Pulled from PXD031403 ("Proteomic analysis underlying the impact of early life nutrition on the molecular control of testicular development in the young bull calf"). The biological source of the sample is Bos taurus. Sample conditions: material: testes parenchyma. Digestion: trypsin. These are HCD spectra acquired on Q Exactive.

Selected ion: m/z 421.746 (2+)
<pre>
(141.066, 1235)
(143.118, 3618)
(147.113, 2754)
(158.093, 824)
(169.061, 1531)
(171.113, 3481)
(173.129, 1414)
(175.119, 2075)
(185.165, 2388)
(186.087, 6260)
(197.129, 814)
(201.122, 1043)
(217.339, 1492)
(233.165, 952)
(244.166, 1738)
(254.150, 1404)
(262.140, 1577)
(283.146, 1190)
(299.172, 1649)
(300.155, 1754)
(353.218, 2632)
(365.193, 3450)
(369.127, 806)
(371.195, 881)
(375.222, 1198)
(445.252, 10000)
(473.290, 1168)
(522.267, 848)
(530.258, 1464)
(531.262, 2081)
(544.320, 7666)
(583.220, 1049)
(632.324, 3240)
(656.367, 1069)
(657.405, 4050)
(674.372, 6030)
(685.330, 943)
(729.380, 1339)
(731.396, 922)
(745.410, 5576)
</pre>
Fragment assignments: a2 (158.093), b2-NH3 (169.061), y1 (175.119), b2 (186.087), b3 (299.172), y4 (445.252), y5 (544.320), y6 (657.405)
Likeliest peptide: ANLVGNVR [0.99]
Elemental formula: C35H63N13O11
Monoisotopic mass: 841.4770 Da
Bond coverage: 4 of 7
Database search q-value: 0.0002
Source protein: Mannosyl-oligosaccharide glucosidase (MOGS, A0A3Q1M9D9)
Location: 791-798
Measured neutral mass: 841.477 Da
Order taken from the database: A1-N2, G5-V7